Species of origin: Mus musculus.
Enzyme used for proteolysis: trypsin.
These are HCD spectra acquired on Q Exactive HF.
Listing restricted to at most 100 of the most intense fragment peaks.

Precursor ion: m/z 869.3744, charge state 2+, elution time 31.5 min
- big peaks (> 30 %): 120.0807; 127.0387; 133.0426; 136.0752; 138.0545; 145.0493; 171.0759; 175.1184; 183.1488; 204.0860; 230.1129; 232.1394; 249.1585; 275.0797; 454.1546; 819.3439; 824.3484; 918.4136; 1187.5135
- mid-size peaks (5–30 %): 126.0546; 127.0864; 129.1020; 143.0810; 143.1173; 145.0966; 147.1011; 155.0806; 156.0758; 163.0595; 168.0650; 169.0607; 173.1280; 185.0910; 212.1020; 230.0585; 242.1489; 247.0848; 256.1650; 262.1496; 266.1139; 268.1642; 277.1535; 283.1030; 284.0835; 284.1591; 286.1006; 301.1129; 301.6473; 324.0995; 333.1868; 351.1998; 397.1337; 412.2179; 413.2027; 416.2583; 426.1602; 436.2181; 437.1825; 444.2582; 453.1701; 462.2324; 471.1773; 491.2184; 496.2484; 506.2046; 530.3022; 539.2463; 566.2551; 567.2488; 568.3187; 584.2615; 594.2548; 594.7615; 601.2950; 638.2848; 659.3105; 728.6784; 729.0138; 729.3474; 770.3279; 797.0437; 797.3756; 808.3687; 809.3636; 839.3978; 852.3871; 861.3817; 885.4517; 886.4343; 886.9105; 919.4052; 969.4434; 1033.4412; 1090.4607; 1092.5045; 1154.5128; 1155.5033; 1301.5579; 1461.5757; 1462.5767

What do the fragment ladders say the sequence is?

Given a precursor m/z of 869.3744 and a charge of 2+, the neutral mass equals 1736.734 Da.

y-ion ladder, read starting at the C-terminus, from H2O plus a proton (19.018):
y1 175.1184: +156.1006 = R
y2 262.1496: +87.0312 = S
y3 333.1868: +71.0372 = A
y4 496.2484: +163.0616 = Y
y5 659.3105: +163.0621 = Y
y6 819.3439: +160.0334 = C(+57.02)
y7 918.4136: +99.0697 = V
y8 1033.4412: +115.0276 = D
y9 1090.4607: +57.0195 = G
y10 1187.5135: +97.0528 = P
y11 1301.5579: +114.0444 = N
y12 1461.5757: +160.0178 = C(+57.02)
From the last y ion up to MH+: 276.17 = perhaps L/I + Y (order unknown)

b series (read from the N-terminus; start 1.007, a proton):
b2 277.1535: +276.1462 = perhaps L/I + Y (order unknown)
b3 437.1825: +160.0290 = C(+57.02)
b 919.4052: +482.2227 = an unread stretch

These singly charged ions give only part of the sequence: [276.1462]C(cam)NPGDVC(cam)YYASR.

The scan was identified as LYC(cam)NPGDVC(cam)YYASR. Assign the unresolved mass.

276.1462 Da is LY, whose residues add up to 276.147.
The peptide's calculated mass is 1736.729 Da.

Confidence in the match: high, 99%
Identified fragments: 133.0426 Imm-C(cam); 136.0752 Imm-Y; 175.1184 y1; 249.1585 a2; 262.1496 y2; 277.1535 b2; 333.1868 y3; 437.1825 b3; 496.2484 y4; 594.2548 y10(2+); 594.7615 y10(2+)+i; 659.3105 y5; 819.3439 y6; 918.4136 y7; 919.4052 b8; 1033.4412 y8; 1090.4607 y9; 1187.5135 y10; 1301.5579 y11; 1461.5757 y12; 1462.5767 y12+i